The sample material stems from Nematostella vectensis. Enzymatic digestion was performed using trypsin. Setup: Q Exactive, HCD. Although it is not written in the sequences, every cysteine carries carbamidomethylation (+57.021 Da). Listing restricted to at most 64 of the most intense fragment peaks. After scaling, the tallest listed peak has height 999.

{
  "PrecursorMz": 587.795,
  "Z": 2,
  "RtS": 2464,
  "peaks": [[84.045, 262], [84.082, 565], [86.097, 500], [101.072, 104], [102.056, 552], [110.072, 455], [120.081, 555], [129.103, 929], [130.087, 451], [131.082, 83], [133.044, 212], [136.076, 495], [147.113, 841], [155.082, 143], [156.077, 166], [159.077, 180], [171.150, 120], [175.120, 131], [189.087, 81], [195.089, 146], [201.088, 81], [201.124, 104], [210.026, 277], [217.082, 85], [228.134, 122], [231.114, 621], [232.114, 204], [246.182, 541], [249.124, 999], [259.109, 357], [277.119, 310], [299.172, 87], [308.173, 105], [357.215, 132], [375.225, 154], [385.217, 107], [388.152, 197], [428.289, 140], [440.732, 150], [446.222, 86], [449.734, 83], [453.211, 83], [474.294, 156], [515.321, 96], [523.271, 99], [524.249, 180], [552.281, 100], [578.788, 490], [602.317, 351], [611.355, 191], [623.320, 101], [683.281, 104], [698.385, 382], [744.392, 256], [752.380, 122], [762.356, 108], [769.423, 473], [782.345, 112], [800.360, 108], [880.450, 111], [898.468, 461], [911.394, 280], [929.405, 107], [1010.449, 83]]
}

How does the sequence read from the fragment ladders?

The precursor, m/z 587.795 with charge state 2+, has neutral mass 1173.575 Da.

With water plus a proton (19.018) as the starting point, the y ladder from the C-terminus reads:
y1 147.113: +128.095 = K
y2 246.182: +99.069 = V
y3 375.225: +129.043 = E
y4 474.294: +99.069 = V
y5 611.355: +137.061 = H
y6 698.385: +87.030 = S
y7 769.423: +71.038 = A
y8 898.468: +129.045 = E
Final y -> MH+: 276.11 = maybe E + F; order not shown

b ladder (N-terminus first), start = proton (1.007):
b2 277.119: +276.112 = maybe E + F; order not shown
b ion 800.360: +523.241 = an open gap
b ion 929.405: +129.045 = E
End of the b ladder to MH+ - H2O: 227.17 = maybe K + V; order not shown

The steps fix <276.112>EASHVEVK, where a mass stands for residues that they leave open.

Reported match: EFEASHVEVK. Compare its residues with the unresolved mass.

EF accounts for the 276.112 gap (calc. 276.111).
The peptide's calculated mass is 1173.567 Da.

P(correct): 99%
Peak identities:
imm E-H2O 84.045
imm K-NH3 84.082
a_1 102.056
imm H 110.072
imm F 120.081
y_1-H2O 129.103
y_1-NH3 130.087
internal AS-CO 131.082
y_1 147.113
internal AS 159.077
internal EA 201.088
y_2 246.182
a_2 249.124
b_2-H2O 259.109
b_2 277.119
y_3-H2O 357.215
y_3 375.225
y_7(2+) 385.217
b_3-H2O 388.152
y_8-H2O(2+) 440.732
y_8(2+) 449.734
internal SHVE 453.211
y_4 474.294
y_9(2+) 523.271
precursor-H2O(2+) 578.788
y_5 611.355
b_6-H2O 683.281
y_6 698.385
y_7 769.423
b_7-H2O 782.345
b_7 800.360
y_8-H2O 880.450
y_8 898.468
b_8-H2O 911.394
b_8 929.405